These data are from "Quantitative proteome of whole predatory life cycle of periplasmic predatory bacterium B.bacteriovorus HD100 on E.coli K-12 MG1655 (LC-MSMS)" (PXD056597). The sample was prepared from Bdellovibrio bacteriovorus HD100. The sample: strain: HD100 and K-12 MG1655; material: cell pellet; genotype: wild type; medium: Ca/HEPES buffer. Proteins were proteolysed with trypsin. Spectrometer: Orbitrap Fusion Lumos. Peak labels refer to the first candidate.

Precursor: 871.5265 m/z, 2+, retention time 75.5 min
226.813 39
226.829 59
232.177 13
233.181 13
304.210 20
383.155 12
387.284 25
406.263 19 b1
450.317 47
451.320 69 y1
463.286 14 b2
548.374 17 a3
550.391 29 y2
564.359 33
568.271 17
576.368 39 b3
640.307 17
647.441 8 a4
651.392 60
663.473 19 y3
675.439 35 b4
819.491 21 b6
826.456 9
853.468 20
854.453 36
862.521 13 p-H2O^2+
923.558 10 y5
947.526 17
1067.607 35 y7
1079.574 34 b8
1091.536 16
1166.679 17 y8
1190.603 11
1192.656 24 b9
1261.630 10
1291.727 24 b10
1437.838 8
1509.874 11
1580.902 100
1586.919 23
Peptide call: (tmtpro)-TGLVGSMEIVK(tmtpro)
Match confidence: 90%
Modifications: a TMTpro tag on the N-terminus and a TMTpro tag on K11
Explained intensity: 41%
Residues whose order the peaks leave open: G5-S6, M7-E8